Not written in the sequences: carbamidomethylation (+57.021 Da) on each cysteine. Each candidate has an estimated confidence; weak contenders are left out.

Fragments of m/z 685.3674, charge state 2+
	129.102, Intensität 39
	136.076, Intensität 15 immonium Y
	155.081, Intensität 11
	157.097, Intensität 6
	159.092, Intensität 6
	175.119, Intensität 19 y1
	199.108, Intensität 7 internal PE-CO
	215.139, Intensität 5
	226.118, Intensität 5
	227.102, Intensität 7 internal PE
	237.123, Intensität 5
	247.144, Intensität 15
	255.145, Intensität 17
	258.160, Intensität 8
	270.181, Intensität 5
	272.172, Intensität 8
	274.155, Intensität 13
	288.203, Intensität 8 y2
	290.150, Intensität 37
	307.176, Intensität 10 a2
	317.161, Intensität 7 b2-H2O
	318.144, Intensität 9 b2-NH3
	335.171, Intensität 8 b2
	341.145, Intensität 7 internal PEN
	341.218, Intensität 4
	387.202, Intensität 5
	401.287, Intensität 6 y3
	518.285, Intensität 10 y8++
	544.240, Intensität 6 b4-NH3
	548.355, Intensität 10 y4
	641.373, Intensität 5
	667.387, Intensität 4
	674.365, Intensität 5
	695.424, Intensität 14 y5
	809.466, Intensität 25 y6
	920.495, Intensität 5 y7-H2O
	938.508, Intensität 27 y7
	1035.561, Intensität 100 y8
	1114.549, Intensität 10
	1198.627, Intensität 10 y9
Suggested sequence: (carb)-KYPENFFLLR
Probability correct: 99%
PTMs: carbamylation on the N-terminus
Calculated monoisotopic mass: 1368.7190 Da
Precursor mass error: +0.9 ppm
Bond coverage: 9 of 9
Observed mass: 1368.720 Da
Order not fixed by the main ion series: none

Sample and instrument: Origin (species): Homo sapiens. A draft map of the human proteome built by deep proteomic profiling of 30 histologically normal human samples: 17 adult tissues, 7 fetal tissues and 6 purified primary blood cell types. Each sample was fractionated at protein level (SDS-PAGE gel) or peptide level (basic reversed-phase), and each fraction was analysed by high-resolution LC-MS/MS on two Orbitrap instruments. Which fragmentation method? HCD.